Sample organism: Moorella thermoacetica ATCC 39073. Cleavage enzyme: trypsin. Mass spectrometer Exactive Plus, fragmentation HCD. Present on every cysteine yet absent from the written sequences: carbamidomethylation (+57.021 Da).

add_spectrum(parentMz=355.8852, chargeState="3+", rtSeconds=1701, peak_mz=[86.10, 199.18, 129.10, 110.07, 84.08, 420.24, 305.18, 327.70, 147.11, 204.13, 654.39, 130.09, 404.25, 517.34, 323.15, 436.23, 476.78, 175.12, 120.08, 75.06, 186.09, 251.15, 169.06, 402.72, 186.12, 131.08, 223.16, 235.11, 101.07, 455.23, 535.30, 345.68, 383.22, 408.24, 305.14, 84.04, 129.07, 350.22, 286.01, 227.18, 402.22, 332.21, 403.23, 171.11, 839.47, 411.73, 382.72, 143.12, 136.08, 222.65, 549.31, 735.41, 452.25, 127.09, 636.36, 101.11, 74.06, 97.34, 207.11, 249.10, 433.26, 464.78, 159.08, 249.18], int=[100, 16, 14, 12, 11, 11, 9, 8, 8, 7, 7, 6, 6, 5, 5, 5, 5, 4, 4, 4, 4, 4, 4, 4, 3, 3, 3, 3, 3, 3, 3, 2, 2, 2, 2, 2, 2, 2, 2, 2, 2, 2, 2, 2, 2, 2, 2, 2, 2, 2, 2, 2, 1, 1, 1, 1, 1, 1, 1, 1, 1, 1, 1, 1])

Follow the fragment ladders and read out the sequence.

From precursor m/z 355.8852 and charge 3+, the neutral mass comes to 1064.634 Da.

Stepping through the y ions from the C-terminus, beginning from water plus a proton (19.018):
y1 147.11: +128.09 = K
y2 204.13: +57.02 = G
y3 305.18: +101.05 = T
y4 404.25: +99.07 = V
y5 517.34: +113.09 = L/I
y6 654.39: +137.05 = H
y8 839.47: +185.08 = possibly A + N, or G + Q
The whole peptide (MH+) lies 226.17 above the last y ion, matching a mass that would fit L/I + L/I

With a proton (1.007) as the starting point, the b ladder from the N-terminus reads:
b2 227.18: +226.17 = a mass that would fit L/I + L/I
b? 549.31: +322.13 = residues left unassigned

The steps fix <gap 226.17><gap 185.08>HLVTGK, where a mass stands for residues that they leave open. L stands for leucine or isoleucine, which have the same mass.

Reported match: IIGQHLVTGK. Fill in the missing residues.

II weighs 226.168, for the gap of 226.17.
GQ weighs 185.080, for the gap of 185.08.
The peptide's calculated mass is 1064.634 Da.

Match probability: 99%
Explained peaks: 86.10 -> Imm-L/I, 199.18 -> a2, 129.10 -> y1-H2O, 110.07 -> Imm-H, 84.08 -> Imm-K-NH3, 420.24 -> y8(2+), 305.18 -> y3, 327.70 -> y6(2+), 147.11 -> y1, 204.13 -> y2, 654.39 -> y6, 130.09 -> y1-NH3, 404.25 -> y4, 517.34 -> y5, 323.15 -> internal GQH, 436.23 -> internal IGQH, 476.78 -> y9(2+), 186.09 -> internal GQ, 251.15 -> internal HL, 186.12 -> y2-H2O, 131.08 -> internal TG-CO, 223.16 -> internal HL-CO, 101.07 -> Imm-Q, 383.22 -> y7-NH3(2+), 84.04 -> Imm-Q-NH3, 350.22 -> internal HLV, 227.18 -> b2, 171.11 -> internal IG, 839.47 -> y8, 411.73 -> y8-NH3(2+), 382.72 -> y7-H2O(2+), 143.12 -> internal IG-CO, 549.31 -> b5, 101.11 -> Imm-K, 74.06 -> y1(2+), 159.08 -> internal TG